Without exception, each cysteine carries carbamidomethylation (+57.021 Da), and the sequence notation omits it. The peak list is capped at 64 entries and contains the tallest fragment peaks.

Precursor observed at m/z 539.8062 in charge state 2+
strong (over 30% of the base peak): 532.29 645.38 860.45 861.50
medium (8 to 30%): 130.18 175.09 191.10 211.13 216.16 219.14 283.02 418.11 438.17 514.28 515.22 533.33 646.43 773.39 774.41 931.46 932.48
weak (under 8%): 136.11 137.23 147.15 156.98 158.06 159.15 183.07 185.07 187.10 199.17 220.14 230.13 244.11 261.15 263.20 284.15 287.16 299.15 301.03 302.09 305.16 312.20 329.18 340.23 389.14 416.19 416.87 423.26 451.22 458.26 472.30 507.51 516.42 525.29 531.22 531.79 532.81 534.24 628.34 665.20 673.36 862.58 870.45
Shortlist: {"FASQLPLFR": "firm"}
PTMs: none; Matched intensity: 59%; Bond coverage: 6 of 8; Protein: DGQHR domain-containing protein (Tery_1933, Q113Y6); Observed mass: 1077.598 Da; Stretches of unproven order: P6-F8
Peak assignments: y1 (175.09); a2 (191.10); b2 (219.14); y2-17 (305.16); b4-18 (416.19); y4-18 (514.28); y4-17 (515.22); y4-17+i (516.42); y4 (532.29); y5-17 (628.34); y5 (645.38); y5+i (646.43); y6 (773.39); y7 (860.45); y7+i (861.50); y8 (931.46); y8+i (932.48)

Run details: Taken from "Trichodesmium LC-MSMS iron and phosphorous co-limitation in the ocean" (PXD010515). Material from Trichodesmium erythraeum IMS101 was analysed. Sample details: strain: IMS101. Proteins were subjected to digestion with trypsin. MS/MS acquired on Orbitrap Fusion. Fragment tolerance: 0.5 m/z.